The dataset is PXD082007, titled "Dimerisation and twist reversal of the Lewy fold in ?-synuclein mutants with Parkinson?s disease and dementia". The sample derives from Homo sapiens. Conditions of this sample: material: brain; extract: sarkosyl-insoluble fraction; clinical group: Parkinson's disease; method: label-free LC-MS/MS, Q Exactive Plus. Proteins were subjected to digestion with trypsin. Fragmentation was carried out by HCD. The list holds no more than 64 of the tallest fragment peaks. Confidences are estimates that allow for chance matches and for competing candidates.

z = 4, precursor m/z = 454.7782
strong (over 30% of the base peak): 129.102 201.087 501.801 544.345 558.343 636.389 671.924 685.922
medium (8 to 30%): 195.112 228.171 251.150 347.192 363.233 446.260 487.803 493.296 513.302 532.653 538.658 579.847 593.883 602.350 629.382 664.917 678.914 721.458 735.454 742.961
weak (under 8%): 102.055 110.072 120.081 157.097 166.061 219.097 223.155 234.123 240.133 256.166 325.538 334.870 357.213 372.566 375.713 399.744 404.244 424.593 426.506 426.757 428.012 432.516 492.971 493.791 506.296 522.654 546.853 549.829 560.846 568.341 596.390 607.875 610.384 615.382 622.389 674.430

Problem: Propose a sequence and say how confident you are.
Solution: LHGRTLRPALVGVVKEA
P(correct): 99%

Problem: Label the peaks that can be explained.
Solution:
102.055,imm(E)
110.072,imm(H)
129.102,internal VG-CO
157.097,internal VG
201.087,y2-H2O
219.097,y2
223.155,a2
228.171,internal VK
251.150,b2
256.166,internal VGV
334.870,b9(3+)
347.192,y3
357.213,internal VKE
372.566,b10(3+)
424.593,b12(3+)
426.506,y16(4+)
426.757,y16(4+) iso1
446.260,y4
501.801,b9(2+)
522.654,y15(3+)
549.829,b10-NH3(2+)
558.343,b10(2+)
560.846,y11-H2O(2+)
568.341,y16(3+)
602.350,y6
607.875,b11(2+)
636.389,b12(2+)
685.922,b13(2+)
735.454,b14(2+)